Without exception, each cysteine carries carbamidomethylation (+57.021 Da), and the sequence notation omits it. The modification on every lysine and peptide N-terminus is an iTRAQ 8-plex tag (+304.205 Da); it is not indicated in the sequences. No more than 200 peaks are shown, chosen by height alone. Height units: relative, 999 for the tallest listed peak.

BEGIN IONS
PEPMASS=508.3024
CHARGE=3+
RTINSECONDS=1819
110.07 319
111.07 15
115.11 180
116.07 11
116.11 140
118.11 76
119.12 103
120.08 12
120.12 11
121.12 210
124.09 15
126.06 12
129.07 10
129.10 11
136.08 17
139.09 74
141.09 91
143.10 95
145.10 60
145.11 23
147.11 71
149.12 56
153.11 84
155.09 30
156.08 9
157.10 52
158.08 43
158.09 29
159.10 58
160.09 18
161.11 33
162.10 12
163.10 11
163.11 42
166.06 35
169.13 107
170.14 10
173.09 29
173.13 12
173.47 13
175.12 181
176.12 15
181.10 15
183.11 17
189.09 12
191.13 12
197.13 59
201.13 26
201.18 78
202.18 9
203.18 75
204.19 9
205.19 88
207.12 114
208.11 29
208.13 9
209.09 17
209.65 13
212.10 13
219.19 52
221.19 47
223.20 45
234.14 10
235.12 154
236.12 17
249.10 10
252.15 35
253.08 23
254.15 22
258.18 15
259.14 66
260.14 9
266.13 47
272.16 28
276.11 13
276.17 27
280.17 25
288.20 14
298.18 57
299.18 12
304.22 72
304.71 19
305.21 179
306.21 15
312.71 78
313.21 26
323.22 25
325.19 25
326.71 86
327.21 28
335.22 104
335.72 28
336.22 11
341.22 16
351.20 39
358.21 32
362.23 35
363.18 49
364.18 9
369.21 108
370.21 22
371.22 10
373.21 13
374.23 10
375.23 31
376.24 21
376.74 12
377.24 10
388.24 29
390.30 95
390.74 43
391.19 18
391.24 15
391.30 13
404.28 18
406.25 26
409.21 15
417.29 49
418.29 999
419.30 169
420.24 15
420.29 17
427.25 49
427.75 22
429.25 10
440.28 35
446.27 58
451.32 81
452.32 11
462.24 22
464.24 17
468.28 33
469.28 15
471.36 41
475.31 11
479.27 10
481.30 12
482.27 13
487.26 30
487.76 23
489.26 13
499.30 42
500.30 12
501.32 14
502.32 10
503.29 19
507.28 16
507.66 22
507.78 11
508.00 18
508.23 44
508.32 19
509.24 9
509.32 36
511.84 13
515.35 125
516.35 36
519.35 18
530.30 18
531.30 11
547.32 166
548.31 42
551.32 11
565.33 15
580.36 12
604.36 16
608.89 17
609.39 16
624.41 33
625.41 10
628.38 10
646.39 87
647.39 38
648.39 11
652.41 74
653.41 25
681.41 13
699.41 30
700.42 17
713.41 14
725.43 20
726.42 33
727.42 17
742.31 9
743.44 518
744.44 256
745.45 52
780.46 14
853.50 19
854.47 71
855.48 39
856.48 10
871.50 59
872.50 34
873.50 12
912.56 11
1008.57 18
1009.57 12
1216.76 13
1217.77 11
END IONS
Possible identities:
* LPHQPVTAVTR | 0.99
Mods: only the fixed ones | Elemental formula: C61[13C]7H115N20[15N]O18 | Theoretical neutral mass: 1521.8934 Da | Matched intensity: 63% | Backbone bonds with an ion: 10 of 10 | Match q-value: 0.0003 | Residues the ladder does not order: none
Matched peaks: 175.12: y1 +R, 276.17: y2 +T, 375.23: y3 +V, 446.27: y4 +A, 547.32: y5 +T, 646.39: y6 +V, 743.44: y7 +P, 871.50: y8 +Q, 1008.57: y9 +H, 418.29: b1 +L, 515.35: b2 +P, 652.41: b3 +H, 326.71: b3++, 780.46: b4 +Q, 390.74: b4++, 158.09: y1-NH3, 259.14: y2-NH3, 358.21: y3-NH3, 429.25: y4-NH3, 530.30: y5-NH3, 628.38: y6-H2O, 725.43: y7-H2O, 726.42: y7-NH3, 853.50: y8-H2O, 854.47: y8-NH3, 427.25: y8-H2O++, 390.30: a1, 624.41: a3, 169.13: int. PV-CO, 173.09: int. TA, 173.13: int. VT-CO, 183.11: int. VT-H2O, 197.13: int. PV, 201.13: int. VT, 207.12: int. PH-CO, 235.12: int. PH, 254.15: int. VTA-H2O, 266.13: int. HQ, 272.16: int. VTA, 280.17: int. PVT-H2O, 298.18: int. PVT, 325.19: int. QPV, 363.18: int. PHQ, 369.21: int. PVTA, 373.21: int. TAVT, 468.28: int. PVTAV, 110.07: imm. H, 115.11: tag reporter, 116.11: tag reporter, 118.11: tag reporter, 119.12: tag reporter, 120.12: tag reporter, 121.12: tag reporter, 111.07: imm. H isotope, 170.14: int. PV-CO isotope, 176.12: y1 isotope, 208.13: int. PH-CO isotope, 236.12: int. PH isotope, 260.14: y2-NH3 isotope, 299.18: int. PVT isotope, 327.21: b3++ isotope, 364.18: int. PHQ isotope, 370.21: int. PVTA isotope, 371.22: int. PVTA 2nd isotope, 391.24: b4++ isotope, 419.30: b1 isotope, 427.75: y8-H2O++ isotope, 469.28: int. PVTAV isotope, 516.35: b2 isotope, 531.30: y5-NH3 isotope, 647.39: y6 isotope, 648.39: y6 2nd isotope, 653.41: b3 isotope, 727.42: y7-NH3 isotope, 744.44: y7 isotope, 745.45: y7 2nd isotope, 855.48: y8-NH3 isotope, 856.48: y8-NH3 2nd isotope, 1009.57: y9 isotope

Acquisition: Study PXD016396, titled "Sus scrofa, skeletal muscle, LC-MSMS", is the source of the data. The sample under study is from Sus scrofa domesticus. The sample: run type: fraction series; strain: Duroc x Landrace x Large White crossbred; material: longissimus dorsi skeletal muscle; multiplexed diets: control (1.31% lysine), lysine deficiency (0.83% lysine), lysine rescue, pooled reference; fraction: 8. The proteins underwent trypsin digestion. The fragmentation method was HCD, and the measurements were made on Orbitrap Fusion.